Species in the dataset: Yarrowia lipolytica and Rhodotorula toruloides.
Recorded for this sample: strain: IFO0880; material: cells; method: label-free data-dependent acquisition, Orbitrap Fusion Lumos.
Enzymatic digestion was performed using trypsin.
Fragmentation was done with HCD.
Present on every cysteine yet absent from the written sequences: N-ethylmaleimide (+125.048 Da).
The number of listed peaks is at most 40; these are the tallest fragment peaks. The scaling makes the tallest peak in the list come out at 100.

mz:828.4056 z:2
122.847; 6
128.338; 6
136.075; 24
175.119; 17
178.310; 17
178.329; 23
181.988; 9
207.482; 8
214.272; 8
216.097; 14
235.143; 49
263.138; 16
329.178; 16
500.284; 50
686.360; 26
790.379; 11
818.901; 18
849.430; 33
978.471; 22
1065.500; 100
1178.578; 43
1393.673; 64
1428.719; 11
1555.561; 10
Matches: {"YVSQLSEYWPLDR": 0.99}
Modified residues: none
Theoretical neutral mass: 1654.7991 Da
Precursor error: -1.5 ppm
Explained intensity: 76%
Cleavages seen: 8 of 12
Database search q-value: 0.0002
Fragment annotation: 1065.500 y8, 1393.673 y11, 500.284 y4, 235.143 a2, 1178.578 y9, 849.430 y6, 686.360 y5, 136.075 imm. Y, 978.471 y7, 175.119 y1, 263.138 b2, 216.097 int(SQ)